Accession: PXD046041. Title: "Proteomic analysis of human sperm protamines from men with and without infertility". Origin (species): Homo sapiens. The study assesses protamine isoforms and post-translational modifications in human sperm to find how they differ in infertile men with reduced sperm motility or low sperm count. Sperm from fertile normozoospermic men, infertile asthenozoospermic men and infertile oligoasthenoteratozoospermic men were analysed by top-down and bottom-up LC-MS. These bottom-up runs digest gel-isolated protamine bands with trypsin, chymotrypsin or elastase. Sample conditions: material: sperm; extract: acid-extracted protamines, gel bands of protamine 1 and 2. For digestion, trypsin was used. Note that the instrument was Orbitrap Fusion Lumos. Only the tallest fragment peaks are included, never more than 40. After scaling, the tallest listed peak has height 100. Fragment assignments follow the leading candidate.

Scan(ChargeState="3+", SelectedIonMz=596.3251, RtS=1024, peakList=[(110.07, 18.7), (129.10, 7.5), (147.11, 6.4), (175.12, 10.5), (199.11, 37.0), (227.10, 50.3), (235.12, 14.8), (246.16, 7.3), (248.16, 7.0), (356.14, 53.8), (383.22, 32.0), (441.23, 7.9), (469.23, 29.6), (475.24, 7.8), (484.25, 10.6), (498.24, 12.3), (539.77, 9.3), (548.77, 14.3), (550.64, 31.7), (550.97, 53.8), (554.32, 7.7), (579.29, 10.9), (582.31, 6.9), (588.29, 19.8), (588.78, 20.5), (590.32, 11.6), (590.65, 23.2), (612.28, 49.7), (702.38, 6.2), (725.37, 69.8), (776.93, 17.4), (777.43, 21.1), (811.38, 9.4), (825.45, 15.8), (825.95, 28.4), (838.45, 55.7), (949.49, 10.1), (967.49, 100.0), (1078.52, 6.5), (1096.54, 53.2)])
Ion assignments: 147.11 y1 | 248.16 y2 | 776.93 y14++ | 825.45 y15++ | 550.64 y15+++ | 235.12 b2 | 129.10 y1-H2O | 590.32 precursor-H2O+++ | 590.65 precursor-NH3+++ | 110.07 imm H | 550.97 y15+++ isotope | 777.43 y14++ isotope | 825.95 y15++ isotope
Suggested sequence: HPPC[Carbamidomethyl]LSQ[Deamidated]RPLAAPLTK, probability 55%